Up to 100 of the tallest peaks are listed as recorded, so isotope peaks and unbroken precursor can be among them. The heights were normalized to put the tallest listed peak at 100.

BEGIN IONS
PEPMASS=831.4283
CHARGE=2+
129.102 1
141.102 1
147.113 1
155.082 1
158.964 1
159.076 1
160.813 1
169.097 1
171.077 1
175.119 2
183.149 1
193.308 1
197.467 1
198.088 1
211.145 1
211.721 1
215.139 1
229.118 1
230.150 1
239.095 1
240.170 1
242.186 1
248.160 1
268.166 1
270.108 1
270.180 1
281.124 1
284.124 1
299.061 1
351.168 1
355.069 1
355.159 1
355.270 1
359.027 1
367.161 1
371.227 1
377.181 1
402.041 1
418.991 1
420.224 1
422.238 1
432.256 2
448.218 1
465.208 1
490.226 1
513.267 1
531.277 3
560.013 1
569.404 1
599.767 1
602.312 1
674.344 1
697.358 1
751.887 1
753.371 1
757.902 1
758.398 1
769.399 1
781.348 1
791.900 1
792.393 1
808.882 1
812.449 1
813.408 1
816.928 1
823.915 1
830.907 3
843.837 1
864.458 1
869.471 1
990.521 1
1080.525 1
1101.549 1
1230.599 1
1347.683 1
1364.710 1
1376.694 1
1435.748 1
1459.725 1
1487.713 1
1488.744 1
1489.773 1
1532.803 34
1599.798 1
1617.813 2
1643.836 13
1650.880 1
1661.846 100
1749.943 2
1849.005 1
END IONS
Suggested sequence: EPAPAVTVVSAGEGSLR plus a sodium ion in place of a proton (+21.982 Da), site not determined
ID confidence: very low
Measured neutral mass: 1660.842 Da
Peak annotations:
mz,ion
1661.846,p
1532.803,y16
175.119,y1
432.256,y4
1364.710,y14
1230.599,b13
1080.525,y11-NH3
1435.748,y15
1347.683,y14-NH3
1487.713,b16
448.218,b5-H2O
757.902,y16-H2O++
758.398,y16-H2O++ iso1
268.166,PAV internal
781.348,y8-NH3
371.227,AVTV internal
674.344,y14-NH3++
377.181,b4-H2O

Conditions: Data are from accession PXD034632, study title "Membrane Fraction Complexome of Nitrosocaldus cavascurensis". Sample: Candidatus Nitrosocaldus cavascurensis. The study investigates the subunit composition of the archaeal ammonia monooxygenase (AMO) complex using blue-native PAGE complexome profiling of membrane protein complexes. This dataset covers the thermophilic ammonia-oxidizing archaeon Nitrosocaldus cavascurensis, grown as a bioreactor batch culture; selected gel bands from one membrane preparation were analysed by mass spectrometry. Experimental condition: material: cell membrane fraction; medium: freshwater medium with 1 mM ammonium chloride and 1 mM pyruvate; setting: bioreactor batch culture at 68 °C, pH 7.0; extract: n-dodecyl-beta-D-maltoside solubilized membrane proteins, blue-native PAGE gel bands. Proteolysis was carried out with trypsin. The mass spectrometer used for acquisition was Q Exactive HF. Multiply charged fragments may be listed at their singly charged m/z, since the data were charge-deconvoluted.